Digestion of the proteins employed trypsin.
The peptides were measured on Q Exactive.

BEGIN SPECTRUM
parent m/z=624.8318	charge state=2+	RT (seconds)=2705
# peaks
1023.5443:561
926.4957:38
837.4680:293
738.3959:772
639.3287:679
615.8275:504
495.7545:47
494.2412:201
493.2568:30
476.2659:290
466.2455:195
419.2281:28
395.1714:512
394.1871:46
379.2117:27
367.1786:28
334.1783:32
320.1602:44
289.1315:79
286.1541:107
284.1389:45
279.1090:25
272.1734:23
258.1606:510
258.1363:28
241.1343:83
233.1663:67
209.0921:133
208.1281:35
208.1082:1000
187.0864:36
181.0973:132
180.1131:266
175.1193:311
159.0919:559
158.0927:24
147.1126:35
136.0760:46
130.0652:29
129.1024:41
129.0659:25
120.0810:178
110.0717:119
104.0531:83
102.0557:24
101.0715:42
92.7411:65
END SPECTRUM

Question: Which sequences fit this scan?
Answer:
1. QPWVVYGLMR, 99%

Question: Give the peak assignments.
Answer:
175.1193: y1
476.2659: y4
639.3287: y5
738.3959: y6
837.4680: y7
1023.5443: y8
158.0927: y1-NH3
289.1315: y2-NH3
208.1082: b2-H2O
209.0921: b2-NH3
394.1871: b3-H2O
395.1714: b3-NH3
493.2568: b4-H2O
494.2412: b4-NH3
101.0715: a1
615.8275: precursor-H2O(2+)
258.1606: int WV-CO
284.1389: int PW
286.1541: int WV
320.1602: int VYG
334.1783: int YGL
419.2281: int VVYG
104.0531: immonium M
136.0760: immonium Y
159.0919: immonium W

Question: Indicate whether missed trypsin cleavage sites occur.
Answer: Missed cleavages: none.

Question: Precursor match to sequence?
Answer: The expected m/z is 624.8315, making the error +0.4 ppm.